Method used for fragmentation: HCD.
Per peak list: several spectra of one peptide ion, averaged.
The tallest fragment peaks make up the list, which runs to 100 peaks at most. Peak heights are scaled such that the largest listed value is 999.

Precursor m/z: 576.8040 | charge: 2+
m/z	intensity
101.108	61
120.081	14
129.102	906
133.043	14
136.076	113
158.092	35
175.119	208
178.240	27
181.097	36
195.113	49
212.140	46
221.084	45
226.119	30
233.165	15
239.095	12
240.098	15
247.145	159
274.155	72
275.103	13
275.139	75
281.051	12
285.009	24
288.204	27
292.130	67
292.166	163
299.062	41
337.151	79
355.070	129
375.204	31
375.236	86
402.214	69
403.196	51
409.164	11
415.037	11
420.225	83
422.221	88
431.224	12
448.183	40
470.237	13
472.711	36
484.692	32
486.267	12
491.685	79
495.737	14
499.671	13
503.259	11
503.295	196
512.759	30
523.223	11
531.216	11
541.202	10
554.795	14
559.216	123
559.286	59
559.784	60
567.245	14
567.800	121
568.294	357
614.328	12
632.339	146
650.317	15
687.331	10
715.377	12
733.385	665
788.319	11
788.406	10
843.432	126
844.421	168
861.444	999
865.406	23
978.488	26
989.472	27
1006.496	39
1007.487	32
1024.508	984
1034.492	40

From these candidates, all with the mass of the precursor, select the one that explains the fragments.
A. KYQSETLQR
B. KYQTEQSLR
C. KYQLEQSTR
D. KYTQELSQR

B fits best. Totals of matched b and y ions: 9 for A, 15 for B, 9 for C and 10 for D.

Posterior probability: 0.99
Annotation: y(1) +R at 175.119 | y(2) +L at 288.204 | y(3) +S at 375.236 | y(4) +Q at 503.295 | y(5) +E at 632.339 | y(6) +T at 733.385 | y(7) +Q at 861.444 | y(7)++ at 431.224 | y(8) +Y at 1024.508 | y(8)++ at 512.759 | b(2) +KY at 292.166 | b(3) +Q at 420.225 | b(5) +TE at 650.317 | b(7) +QS at 865.406 | b(8) +L at 978.488 | y(1)-NH3 at 158.092 | y(4)-NH3 at 486.267 | y(5)-H2O at 614.328 | y(6)-H2O at 715.377 | y(7)-H2O at 843.432 | y(7)-NH3 at 844.421 | y(7)-H2O++ at 422.221 | y(8)-H2O at 1006.496 | y(8)-NH3 at 1007.487 | b(2)-H2O at 274.155 | b(2)-NH3 at 275.139 | b(3)-H2O at 402.214 | b(3)-NH3 at 403.196 | b(4)-H2O at 503.259 | a(1) at 101.108 | precursor-H2O++ at 567.800 | precursor-NH3++ at 568.294 | int YQ at 292.130 | imm Y at 136.076